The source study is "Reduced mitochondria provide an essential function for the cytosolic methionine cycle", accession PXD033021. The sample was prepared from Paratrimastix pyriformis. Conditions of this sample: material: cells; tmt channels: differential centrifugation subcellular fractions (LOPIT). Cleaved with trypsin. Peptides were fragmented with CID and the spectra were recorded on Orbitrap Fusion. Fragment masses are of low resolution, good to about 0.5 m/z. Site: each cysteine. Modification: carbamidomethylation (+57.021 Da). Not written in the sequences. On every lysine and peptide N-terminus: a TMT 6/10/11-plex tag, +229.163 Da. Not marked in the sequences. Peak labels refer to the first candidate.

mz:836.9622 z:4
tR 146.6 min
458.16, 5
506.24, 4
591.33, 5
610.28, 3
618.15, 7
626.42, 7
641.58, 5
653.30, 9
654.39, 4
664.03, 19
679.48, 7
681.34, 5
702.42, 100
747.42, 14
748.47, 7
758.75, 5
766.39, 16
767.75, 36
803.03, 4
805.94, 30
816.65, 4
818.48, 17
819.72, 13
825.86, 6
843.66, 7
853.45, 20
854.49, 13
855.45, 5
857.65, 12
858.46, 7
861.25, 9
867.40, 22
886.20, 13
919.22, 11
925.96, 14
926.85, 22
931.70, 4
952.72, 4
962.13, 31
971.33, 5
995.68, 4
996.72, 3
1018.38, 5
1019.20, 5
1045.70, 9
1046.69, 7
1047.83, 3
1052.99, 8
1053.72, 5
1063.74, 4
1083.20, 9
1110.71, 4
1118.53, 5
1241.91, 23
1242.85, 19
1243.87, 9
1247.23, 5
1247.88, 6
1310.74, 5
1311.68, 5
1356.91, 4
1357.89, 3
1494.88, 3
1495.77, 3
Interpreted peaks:
b2 506.24
y5 591.33
b3 653.30
b3 13C 654.39
b13(3+) 664.03
b14(3+) 702.42
y7 747.42
b4 766.39
b16(3+) 767.75
y8 818.48
b5 853.45
b5 13C 854.49
y14(2+) 857.65
y15(2+) 925.96
y9 931.70
y10 1045.70
y10 13C 1046.69
y12 1241.91
y12 13C 1242.85
b9 1310.74
b11 1494.88
b11 13C 1495.77
Sequence: EFFISPCAEIAHKDPVNIAGVVGIFR
Conf.: 0.99
Theoretical neutral mass: 3343.8157 Da
Explained intensity: 52%
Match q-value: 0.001
From protein: Phosphatidylinositol phosphate kinase (PAPYR_7422, A0ABQ8UEF2)
Residues: 1543-1568
Species: Paratrimastix pyriformis
Residues the ladder does not order: E1-F2, P6-E9, I10-A11, P15-V16, G20-V21, V22-R26